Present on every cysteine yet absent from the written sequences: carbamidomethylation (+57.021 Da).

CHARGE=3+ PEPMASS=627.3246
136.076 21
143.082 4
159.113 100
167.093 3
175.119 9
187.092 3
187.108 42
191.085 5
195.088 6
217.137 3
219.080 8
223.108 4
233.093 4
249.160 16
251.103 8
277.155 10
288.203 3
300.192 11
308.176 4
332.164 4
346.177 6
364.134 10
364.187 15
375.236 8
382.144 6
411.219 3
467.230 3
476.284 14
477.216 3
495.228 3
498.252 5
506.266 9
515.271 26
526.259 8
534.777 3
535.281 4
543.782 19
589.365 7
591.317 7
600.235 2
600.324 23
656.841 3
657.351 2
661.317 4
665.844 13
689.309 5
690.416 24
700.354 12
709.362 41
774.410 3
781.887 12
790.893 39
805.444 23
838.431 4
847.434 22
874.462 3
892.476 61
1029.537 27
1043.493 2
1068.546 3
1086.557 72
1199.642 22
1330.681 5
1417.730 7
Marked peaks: 175.119 [y1]; 288.203 [y2]; 375.236 [y3]; 476.284 [y4]; 589.365 [y5]; 690.416 [y6]; 805.444 [y7]; 892.476 [y8]; 1029.537 [y9]; 515.271 [y9^2+]; 1086.557 [y10]; 543.782 [y10^2+]; 1199.642 [y11]; 600.324 [y11^2+]; 1330.681 [y12]; 665.844 [y12^2+]; 709.362 [y13^2+]; 790.893 [y14^2+]; 847.434 [y15^2+]; 187.108 [b2]; 300.192 [b3]; 874.462 [y8-H2O]; 506.266 [y9-H2O^2+]; 1068.546 [y10-H2O]; 534.777 [y10-H2O^2+]; 591.317 [y11-H2O^2+]; 656.841 [y12-H2O^2+]; 700.354 [y13-H2O^2+]; 781.887 [y14-H2O^2+]; 838.431 [y15-H2O^2+]; 159.113 [a2]; 167.093 [int GH-CO]; 191.085 [int SM-CO]; 195.088 [int GH]; 219.080 [int SM]; 223.108 [int YS-CO]; 233.093 [int YS-H2O]; 249.160 [int IY-CO]; 251.103 [int YS]; 277.155 [int IY]; 332.164 [int SML]; 346.177 [int IYS-H2O]; 364.134 [int YSM-H2O]; 364.187 [int IYS]; 382.144 [int YSM]; 495.228 [int IYSM]; 136.076 [imm(Y)]; 535.281 [y10-H2O^2+ isotope]
Candidates:
1. SVIYSMLGHSDTITSLR | 99%
Elemental formula: C81H134N22O27S
Calculated monoisotopic mass: 1878.9509 Da
Precursor mass error: +0.5 ppm
Explained intensity: 93%
Observed mass: 1878.952 Da
Order not fixed by the main ion series: S1-V2

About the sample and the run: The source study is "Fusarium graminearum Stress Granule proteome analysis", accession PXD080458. The sample is from Fusarium graminearum. Sample details: extract: stress granule-enriched fraction. Digestion: trypsin. The spectra were recorded on Q Exactive.